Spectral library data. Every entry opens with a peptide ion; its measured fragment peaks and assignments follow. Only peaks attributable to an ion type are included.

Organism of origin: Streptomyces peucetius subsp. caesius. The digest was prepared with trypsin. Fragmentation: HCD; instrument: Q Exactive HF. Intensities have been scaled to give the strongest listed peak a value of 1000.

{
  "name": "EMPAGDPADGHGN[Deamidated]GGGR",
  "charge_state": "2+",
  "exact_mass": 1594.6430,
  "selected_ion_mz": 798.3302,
  "productMz": [110.072,141.102,169.097,175.119,226.119,233.095,261.091,284.124,340.131,341.145,346.183,449.688,461.213,489.207,498.218,518.233,555.730,584.241,619.761,620.262,655.287,659.285,668.286,712.311,827.337,898.373,977.424,978.409,995.430,1110.461,1167.477,1238.510,1335.556],
  "relInt": [35,153,193,84,110,214,82,58,58,1000,642,37,100,45,522,214,40,97,30,39,54,66,517,429,137,48,69,42,979,58,135,93,93],
  "ann": ["imm H","int PA-CO","int PA","y1","int PAG","a2","b2","int DPA","b3-H2O","int PAGD","y4","y10^2","y5","y11-H2O^2","y11^2","y6","y12^2","y13^2","y14^2","y14^2 isotope","y7","y15-H2O^2","y15^2","y8","y9","y10","y11-H2O","y11-NH3","y11","y12","y13","y14","y15"]
}
Probability: 0.99

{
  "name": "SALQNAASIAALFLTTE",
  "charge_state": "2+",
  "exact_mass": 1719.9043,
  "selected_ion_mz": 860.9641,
  "productMz": [120.081,148.061,159.077,175.107,185.091,203.102,231.098,233.165,242.149,249.107,256.167,261.160,272.161,332.146,332.198,350.156,403.235,497.234,568.268,585.302,656.344,981.495,998.525,1111.617],
  "relInt": [1000,413,143,235,127,507,258,262,154,844,121,313,156,209,170,203,209,129,146,185,141,145,249,145],
  "ann": ["imm F","y1","b2","int TT-CO","int TT-H2O","int TT","y2-H2O","int LF-CO","int LQ","y2","int IAA","int LF","b3","y3-H2O","int ALF","y3","int AALF","b5-NH3","b6-NH3","b6","b7","b11-NH3","b11","b12"]
}
Probability: 0.99

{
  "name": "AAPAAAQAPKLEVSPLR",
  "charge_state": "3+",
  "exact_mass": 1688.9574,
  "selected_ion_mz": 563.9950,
  "productMz": [141.102,143.082,158.093,169.098,175.119,200.103,226.156,240.135,271.141,283.177,311.172,342.177,385.254,439.230,472.288,510.272,516.635,519.819,555.339,571.358,610.854,654.889,690.407,700.402,725.925,774.446,774.944,813.487,941.575,1038.631,1109.666],
  "relInt": [760,274,111,708,605,231,424,524,265,95,204,153,136,152,256,201,187,205,107,396,118,261,489,481,650,118,157,545,137,1000,252],
  "ann": ["int AP-CO","b2","y1-NH3","int AP","y1","int AQ","int PK","b3","int AAQ","a4","b4","int AAAQ","y3","int PAAAQ","y4","int PAAAQA","y15^3","y9^2","y10^2","y5","y11-NH3^2","y12^2","y13^2","y6","y14^2","y15^2","y15^2 isotope","y7","y8","y9","y10"]
}
Probability: 0.99